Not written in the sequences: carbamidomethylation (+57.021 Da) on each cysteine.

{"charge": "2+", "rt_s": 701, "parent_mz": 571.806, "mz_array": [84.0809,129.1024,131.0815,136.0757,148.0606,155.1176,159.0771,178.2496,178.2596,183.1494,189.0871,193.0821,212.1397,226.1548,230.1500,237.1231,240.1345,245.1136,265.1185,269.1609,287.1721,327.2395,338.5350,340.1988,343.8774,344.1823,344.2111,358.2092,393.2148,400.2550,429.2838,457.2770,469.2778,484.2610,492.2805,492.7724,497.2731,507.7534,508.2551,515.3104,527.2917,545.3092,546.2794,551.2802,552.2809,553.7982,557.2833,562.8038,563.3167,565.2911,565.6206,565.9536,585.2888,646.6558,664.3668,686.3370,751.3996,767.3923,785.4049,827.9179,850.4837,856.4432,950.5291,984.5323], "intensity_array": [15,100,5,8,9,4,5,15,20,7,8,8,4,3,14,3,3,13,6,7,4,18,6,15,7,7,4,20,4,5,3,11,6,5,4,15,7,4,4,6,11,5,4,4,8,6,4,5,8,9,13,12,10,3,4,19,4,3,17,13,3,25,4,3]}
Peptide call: GTKAVTKYTSS
Match confidence: 0.99
Modified residues: none
Molecular formula: C49H83N13O18
Theoretical neutral mass: 1141.5979 Da
Explained intensity: 36%
Peptide ends: one end was not made by the enzyme
Fragment annotation: {"imm K-NH3": 84.0809, "a2": 131.0815, "imm Y": 136.0757, "b2": 159.0771, "y2": 193.0821, "b3-H2O": 269.1609, "b3": 287.1721, "b4-H2O": 340.1988, "b4": 358.2092, "internal TKY": 393.2148, "internal TKAV": 400.2550, "a5": 429.2838, "b5": 457.2770, "y9-NH3^2+": 484.2610, "internal VTKY": 492.2805, "y9^2+": 492.7724, "parent-H2O^2+": 562.8038, "y5": 585.2888, "y6": 686.3370, "y7-H2O": 767.3923, "y7": 785.4049, "y8": 856.4432, "b9": 950.5291, "y9": 984.5323}

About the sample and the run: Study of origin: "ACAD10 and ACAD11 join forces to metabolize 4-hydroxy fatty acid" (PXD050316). Organism of origin: Homo sapiens. Experimental condition: material: cell lysate affinity pull-down; extract: anti-HA pull-down. Digested with Glu-C. Fragmentation: HCD; instrument: Orbitrap Fusion Lumos.